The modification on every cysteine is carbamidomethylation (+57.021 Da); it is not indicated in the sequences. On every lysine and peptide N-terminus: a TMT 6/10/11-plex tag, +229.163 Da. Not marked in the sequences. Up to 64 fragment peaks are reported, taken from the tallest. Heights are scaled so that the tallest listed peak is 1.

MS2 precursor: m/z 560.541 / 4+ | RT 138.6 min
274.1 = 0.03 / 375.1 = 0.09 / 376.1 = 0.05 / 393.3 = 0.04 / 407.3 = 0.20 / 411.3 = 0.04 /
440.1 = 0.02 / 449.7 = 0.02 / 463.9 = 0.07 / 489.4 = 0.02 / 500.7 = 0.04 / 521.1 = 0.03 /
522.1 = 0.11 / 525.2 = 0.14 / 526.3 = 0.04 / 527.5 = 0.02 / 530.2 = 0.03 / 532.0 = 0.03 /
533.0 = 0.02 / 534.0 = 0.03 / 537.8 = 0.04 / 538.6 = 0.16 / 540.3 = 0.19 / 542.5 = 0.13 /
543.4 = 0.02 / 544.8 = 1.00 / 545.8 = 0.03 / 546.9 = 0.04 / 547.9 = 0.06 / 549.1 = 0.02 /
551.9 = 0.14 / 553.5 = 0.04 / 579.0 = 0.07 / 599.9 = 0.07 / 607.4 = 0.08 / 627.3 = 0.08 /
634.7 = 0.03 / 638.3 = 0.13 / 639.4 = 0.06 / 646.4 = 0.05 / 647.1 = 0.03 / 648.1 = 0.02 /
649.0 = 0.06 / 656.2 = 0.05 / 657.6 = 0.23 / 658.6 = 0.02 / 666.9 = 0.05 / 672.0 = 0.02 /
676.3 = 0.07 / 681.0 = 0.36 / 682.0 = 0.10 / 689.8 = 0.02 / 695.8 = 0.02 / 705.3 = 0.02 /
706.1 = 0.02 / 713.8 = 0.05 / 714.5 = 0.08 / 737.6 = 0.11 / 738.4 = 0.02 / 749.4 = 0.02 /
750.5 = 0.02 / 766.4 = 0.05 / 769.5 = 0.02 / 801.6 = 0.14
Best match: M[Oxidation]GLEHIDN[Deamidated]GFLQLNHVR (firm, 98%)
PTMs: oxidation on M1 and deamidation on N8
Calculated mass: 2238.1418 Da
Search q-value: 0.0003
Protein: Peroxisomal acyl-coenzyme A oxidase 2 (Acox2, P97562)
Residues: 245-261
Stretches of unproven order: M1-E4, D7-N8, G9-F10, V16-R17
Explained peaks: y2 274.1; b5²⁺ 407.3; y3 411.3; y13³⁺ 522.1; y4 525.2; y4 isotope 526.3; y9²⁺ 542.5; y5 638.3; y5 isotope 639.4; y11²⁺ 657.6; b4 676.3; b10²⁺ 681.0; b11²⁺ 737.6; y6 766.4; b12²⁺ 801.6

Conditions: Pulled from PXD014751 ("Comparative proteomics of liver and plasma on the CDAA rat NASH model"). Biological source: Rattus norvegicus. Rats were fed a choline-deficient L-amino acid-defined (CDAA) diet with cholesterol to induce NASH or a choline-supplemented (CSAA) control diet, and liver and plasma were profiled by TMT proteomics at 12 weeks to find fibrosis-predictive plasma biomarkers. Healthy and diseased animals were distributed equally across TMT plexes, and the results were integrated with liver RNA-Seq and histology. Digestion was done with trypsin. Recorded with CID fragmentation (instrument: Orbitrap Fusion Lumos). Fragment masses are of low resolution, good to about 0.5 m/z.